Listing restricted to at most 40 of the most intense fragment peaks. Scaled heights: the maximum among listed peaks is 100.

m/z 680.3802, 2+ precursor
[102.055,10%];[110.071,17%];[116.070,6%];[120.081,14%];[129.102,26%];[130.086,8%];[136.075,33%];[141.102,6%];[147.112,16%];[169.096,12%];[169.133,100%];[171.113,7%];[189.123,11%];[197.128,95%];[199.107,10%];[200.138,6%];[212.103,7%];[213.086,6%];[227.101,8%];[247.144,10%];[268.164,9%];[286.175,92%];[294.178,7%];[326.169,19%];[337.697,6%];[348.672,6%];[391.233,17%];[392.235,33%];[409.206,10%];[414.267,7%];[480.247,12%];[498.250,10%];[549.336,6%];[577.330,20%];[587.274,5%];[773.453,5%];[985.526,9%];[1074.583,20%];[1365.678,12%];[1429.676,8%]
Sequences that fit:
1. KVSVYPVETAPVA (confidence 99%)
Modifications: none; Monoisotopic mass: 1358.7446 Da; Precursor error: +0.9 ppm; Observed mass: 1358.746 Da; Peptide ends: one end was not made by the enzyme; Order not shown by the fragments: K1-V4, E8-A10, V12-A13
Fragment annotation: imm. E (102.055) | imm. Y (136.075) | y2-18 (171.113) | y2 (189.123) | y3-18 (268.164) | y3 (286.175) | int. PVE (326.169) | b6^2 (337.697) | b4 (414.267) | int. PVETA (498.250) | a5 (549.336) | b5 (577.330) | b7 (773.453) | b9-18 (985.526) | b10 (1074.583)

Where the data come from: The digest was prepared with trypsin. The data come from Q Exactive. Processing: isotope clusters collapsed and converted to charge 1; other peaks left as measured.